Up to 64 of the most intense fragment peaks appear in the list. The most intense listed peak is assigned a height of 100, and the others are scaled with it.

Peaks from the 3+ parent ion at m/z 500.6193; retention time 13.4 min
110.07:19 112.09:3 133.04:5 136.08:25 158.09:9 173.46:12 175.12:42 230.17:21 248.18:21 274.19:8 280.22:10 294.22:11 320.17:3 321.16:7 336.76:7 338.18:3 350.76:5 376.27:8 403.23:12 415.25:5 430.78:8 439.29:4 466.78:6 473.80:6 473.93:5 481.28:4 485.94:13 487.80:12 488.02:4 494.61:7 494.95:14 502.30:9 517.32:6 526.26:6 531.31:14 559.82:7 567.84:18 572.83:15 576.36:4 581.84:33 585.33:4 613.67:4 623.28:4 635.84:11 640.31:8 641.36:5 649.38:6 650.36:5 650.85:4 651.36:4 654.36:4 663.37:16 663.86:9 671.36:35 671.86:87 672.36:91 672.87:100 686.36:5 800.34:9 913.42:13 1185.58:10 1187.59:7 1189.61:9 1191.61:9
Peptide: [+229.1629]-K[+229.1629]LC[+57.0215]NSTYR [high]
Modified residues: a TMT 6/10/11-plex tag on the N-terminus, a TMT 6/10/11-plex tag on K1 and carbamidomethylation on C3
Chemical formula: C59[13C]8H112N16[15N]2O18S
Calculated mass: 1498.8332 Da
Precursor error: +1.9 ppm
Taxon: Homo sapiens
Order not fixed by the main ion series: none
Ions assigned: 112.09 (R-NH3 immonium) | 133.04 (C(cam) immonium) | 136.08 (Y immonium) | 158.09 (y1-NH3) | 175.12 (y1) | 230.17 (intact tag) | 294.22 (b1(2+)) | 320.17 (y2-H2O) | 321.16 (y2-NH3) | 338.18 (y2) | 350.76 (b2(2+)) | 430.78 (b3(2+)) | 487.80 (b4(2+)) | 494.61 (p-H2O(3+)) | 494.95 (p-NH3(3+)) | 526.26 (y4) | 531.31 (b5(2+)) | 572.83 (b6-H2O(2+)) | 581.84 (b6(2+)) | 623.28 (y5-NH3) | 640.31 (y5) | 654.36 (b7-H2O(2+)) | 663.37 (b7(2+)) | 800.34 (y6) | 913.42 (y7)

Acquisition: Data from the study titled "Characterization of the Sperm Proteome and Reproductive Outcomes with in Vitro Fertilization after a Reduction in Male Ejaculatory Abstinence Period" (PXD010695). In terms of species, the sample is from Homo sapiens. Recorded for this sample: material: sperm from semen; clinical group: normal. Digestion enzyme: trypsin. Peptides were fragmented with HCD and the spectra were recorded on Orbitrap Fusion.